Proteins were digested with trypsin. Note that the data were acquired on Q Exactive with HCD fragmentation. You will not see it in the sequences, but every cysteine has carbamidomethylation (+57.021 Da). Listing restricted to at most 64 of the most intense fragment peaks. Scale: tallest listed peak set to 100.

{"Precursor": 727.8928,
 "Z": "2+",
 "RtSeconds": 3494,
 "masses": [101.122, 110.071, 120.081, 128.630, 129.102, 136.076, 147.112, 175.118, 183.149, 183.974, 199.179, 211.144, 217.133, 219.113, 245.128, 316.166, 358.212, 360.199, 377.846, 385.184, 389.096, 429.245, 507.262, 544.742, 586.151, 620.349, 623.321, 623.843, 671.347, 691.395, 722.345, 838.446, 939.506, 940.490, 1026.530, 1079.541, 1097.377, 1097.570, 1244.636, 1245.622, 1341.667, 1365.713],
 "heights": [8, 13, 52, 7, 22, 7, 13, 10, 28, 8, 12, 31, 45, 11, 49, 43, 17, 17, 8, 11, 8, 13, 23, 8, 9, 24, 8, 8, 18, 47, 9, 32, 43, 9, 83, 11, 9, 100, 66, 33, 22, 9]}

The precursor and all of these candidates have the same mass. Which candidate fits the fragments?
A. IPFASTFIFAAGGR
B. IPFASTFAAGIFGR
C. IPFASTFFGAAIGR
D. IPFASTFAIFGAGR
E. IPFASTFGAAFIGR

D

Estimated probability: 0.99
Matched peaks: {"imm. F": 120.08, "y1": 175.12, "a2": 183.15, "b2": 211.14, "internal-PF-CO": 217.13, "internal-FA": 219.11, "internal-PF": 245.13, "internal-PFA": 316.17, "b3": 358.21, "y4": 360.20, "b4": 429.25, "y5": 507.26, "y6": 620.35, "y13 2+": 671.35, "y7": 691.40, "y8": 838.45, "y9": 939.51, "y10": 1026.53, "y11": 1097.57, "y12": 1244.64}